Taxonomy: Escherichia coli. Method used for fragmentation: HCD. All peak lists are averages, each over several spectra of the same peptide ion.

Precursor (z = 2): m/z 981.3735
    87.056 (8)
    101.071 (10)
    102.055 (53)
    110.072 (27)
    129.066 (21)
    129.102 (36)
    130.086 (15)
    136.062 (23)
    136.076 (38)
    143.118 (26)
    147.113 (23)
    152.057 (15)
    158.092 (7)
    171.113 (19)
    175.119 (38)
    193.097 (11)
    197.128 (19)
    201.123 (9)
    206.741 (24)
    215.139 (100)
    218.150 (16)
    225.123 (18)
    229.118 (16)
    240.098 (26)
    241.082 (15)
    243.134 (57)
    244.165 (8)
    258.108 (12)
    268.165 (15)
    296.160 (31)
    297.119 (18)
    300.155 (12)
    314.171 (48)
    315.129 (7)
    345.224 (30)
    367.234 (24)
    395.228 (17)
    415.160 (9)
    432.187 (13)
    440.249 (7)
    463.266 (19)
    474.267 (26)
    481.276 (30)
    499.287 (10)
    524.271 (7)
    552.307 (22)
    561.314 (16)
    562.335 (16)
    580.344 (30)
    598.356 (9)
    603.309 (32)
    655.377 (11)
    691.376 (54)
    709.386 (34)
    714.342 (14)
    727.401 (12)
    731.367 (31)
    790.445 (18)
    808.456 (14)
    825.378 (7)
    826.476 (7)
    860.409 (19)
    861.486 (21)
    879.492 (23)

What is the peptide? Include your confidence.
EQGY[Phospho]GEDNEEQEEGLR
ID confidence: near certain, 99%

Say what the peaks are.
ion	m/z
a1	102.055
imm. Y	136.076
y1	175.119
y5	603.309
y6	731.367
y3	345.224
y4	474.267
b2-H2O	240.098
y7	860.409
b3-H2O	297.119
b2-NH3	241.082
y6-NH3	714.342
internal EGL	300.155
b2	258.108
imm. Q	101.071
imm. N	87.056
b3	315.129
y1-NH3	158.092